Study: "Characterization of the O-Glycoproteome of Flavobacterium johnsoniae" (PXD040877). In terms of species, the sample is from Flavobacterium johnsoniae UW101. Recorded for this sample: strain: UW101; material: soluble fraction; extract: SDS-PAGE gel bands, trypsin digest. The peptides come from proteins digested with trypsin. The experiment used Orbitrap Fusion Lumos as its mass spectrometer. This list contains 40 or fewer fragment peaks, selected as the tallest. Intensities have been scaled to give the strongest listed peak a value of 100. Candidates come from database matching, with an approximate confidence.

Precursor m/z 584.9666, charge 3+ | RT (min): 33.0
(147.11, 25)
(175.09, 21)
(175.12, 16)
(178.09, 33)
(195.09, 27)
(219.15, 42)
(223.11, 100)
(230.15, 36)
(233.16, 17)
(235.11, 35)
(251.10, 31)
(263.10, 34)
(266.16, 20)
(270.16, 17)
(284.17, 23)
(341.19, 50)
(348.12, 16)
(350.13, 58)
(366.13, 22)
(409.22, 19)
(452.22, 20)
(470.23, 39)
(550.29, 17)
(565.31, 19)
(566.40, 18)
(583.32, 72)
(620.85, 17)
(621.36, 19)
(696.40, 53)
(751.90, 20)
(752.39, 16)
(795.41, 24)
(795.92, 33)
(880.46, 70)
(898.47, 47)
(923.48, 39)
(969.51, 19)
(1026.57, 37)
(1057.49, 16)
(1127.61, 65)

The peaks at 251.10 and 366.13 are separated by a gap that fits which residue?
The peaks are 115.03 apart, matching aspartate (D) with residue mass 115.03.

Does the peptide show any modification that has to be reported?
Yes, it has oxidation on W8.

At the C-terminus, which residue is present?
K, lysine.

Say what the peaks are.
| m/z | ion |
|---|---|
| 147.11 | y1 +K |
| 284.17 | y2 +H |
| 341.19 | y3 +G |
| 470.23 | y4 +E |
| 583.32 | y5 +L |
| 696.40 | y6 +I |
| 898.47 | y7 +W(+15.99) |
| 1026.57 | y8 +K |
| 1127.61 | y9 +T |
| 620.85 | y10++ +L |
| 751.90 | y12++ +DF |
| 795.41 | y13++ +S |
| 251.10 | b2 +YS |
| 366.13 | b3 +D |
| 1057.49 | b8 |
| 266.16 | y2-H2O |
| 452.22 | y4-H2O |
| 565.31 | y5-H2O |
| 880.46 | y7-H2O |
| 348.12 | b3-H2O |
| 223.11 | a2 |
| 195.09 | internal GH |
| 230.15 | internal TK |
| 235.11 | internal DF-CO |
| 263.10 | internal DF |
| 350.13 | internal SDF |
| 621.36 | y10++ M+1 |
| 795.92 | y13++ M+1 |

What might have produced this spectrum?
- YSDFLTKW(+15.99)ILEGHK [strong, 90%]

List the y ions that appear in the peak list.
y1, y2, y3, y4, y5, y6, y7, y8, y9, y10, y12 and y13.

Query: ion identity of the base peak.
m/z 223.11 is identified as a2, representing the first 2 residues (YS), charge 1+, minus CO.